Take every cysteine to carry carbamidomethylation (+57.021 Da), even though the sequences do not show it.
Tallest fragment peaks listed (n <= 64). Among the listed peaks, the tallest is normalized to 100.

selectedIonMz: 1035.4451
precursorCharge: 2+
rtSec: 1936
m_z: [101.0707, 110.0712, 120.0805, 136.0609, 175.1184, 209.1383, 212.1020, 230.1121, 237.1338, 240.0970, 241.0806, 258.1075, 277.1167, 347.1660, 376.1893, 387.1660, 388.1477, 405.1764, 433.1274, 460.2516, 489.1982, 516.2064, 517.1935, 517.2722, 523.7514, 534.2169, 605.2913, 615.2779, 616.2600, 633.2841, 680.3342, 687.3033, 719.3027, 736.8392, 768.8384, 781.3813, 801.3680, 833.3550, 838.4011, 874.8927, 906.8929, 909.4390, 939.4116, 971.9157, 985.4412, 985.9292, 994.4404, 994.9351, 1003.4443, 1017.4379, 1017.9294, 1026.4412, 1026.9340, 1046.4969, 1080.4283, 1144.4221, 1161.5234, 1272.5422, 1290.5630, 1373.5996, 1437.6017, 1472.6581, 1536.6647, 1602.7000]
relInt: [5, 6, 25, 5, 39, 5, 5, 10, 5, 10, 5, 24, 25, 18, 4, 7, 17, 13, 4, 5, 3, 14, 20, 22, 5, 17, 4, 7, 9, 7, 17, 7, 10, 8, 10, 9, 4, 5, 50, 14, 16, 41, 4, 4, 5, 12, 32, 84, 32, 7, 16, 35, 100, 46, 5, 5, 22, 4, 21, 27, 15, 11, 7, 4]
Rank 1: QEFEVM(ox)EDHAGTYGLGDR
Posterior probability: 0.99
Calculated mass: 2068.8796 Da
Intensity explained: 79%
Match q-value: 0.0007
Protein match: Microtubule-associated protein tau (MAPT, P10636)
Organism: Homo sapiens
Neutral mass: 2068.876 Da
Order not fixed by the main ion series: Q1-E2, G16-D17
Fragment ions: 101.0707 -> a1; 110.0712 -> imm. H; 120.0805 -> imm. F; 175.1184 -> y1; 230.1121 -> a2; 240.0970 -> b2-H2O; 241.0806 -> b2-NH3; 258.1075 -> b2; 277.1167 -> int EF; 347.1660 -> y3; 387.1660 -> b3-H2O; 388.1477 -> b3-NH3; 405.1764 -> b3; 460.2516 -> y4; 516.2064 -> b4-H2O; 517.1935 -> b4-NH3; 517.2722 -> y5; 523.7514 -> y10²⁺; 534.2169 -> b4; 605.2913 -> a5; 615.2779 -> b5-H2O; 616.2600 -> b5-NH3; 633.2841 -> b5; 680.3342 -> y6; 687.3033 -> y13-CH4SO²⁺; 719.3027 -> y13²⁺; 736.8392 -> y14-CH4SO²⁺; 768.8384 -> y14²⁺; 781.3813 -> y7; 833.3550 -> y15²⁺; 838.4011 -> y8; 874.8927 -> y16-CH4SO²⁺; 906.8929 -> y16²⁺; 909.4390 -> y9; 1003.4443 -> p-CH4SO²⁺; 1026.4412 -> p-H2O²⁺; 1026.9340 -> p-NH3²⁺; 1046.4969 -> y10; 1144.4221 -> b9-NH3; 1161.5234 -> y11; 1290.5630 -> y12; 1373.5996 -> y13-CH4SO; 1437.6017 -> y13; 1536.6647 -> y14

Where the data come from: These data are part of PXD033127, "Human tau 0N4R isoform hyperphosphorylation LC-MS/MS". Source species: Homo sapiens. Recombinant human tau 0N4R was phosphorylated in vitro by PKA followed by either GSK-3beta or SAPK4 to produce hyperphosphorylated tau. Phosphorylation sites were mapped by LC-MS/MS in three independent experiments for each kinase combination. Sample details: material: recombinant tau 0N4R protein; genotype: wild type tau; treatment: PKA then GSK-3beta phosphorylation. Protease for the digest: trypsin. These spectra were measured on Q Exactive.